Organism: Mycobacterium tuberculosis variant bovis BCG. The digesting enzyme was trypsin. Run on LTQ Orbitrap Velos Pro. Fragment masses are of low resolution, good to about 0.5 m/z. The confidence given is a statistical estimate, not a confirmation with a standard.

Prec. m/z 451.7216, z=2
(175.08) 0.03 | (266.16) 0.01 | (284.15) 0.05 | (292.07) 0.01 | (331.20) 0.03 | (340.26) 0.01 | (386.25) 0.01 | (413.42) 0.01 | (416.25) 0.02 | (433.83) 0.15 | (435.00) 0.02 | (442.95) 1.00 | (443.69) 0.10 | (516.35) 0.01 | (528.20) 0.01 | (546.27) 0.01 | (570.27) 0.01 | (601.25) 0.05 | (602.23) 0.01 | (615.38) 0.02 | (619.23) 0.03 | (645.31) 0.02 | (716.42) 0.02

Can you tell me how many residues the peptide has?
7 residues long.

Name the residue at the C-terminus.
Lysine (K).

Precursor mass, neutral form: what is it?
It is 901.429 Da, since (m/z − 1.00728) × 2 gives that value.

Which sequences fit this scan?
QEVFDHK, 98%

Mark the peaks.
284.15  y2 +HK
619.23  b5
601.25  b5-H2O
442.95  precursor-H2O++
443.69  precursor-NH3++

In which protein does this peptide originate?
Acyltransferase (ERS027646_02175, A0A655AFC1), residues 71 to 77; it is shared, with other genes numbering 2.

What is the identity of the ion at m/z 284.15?
m/z 284.15 is y2: the last 2 residues (HK), charge 1+.

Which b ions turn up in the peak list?
b5.

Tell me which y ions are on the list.
y2.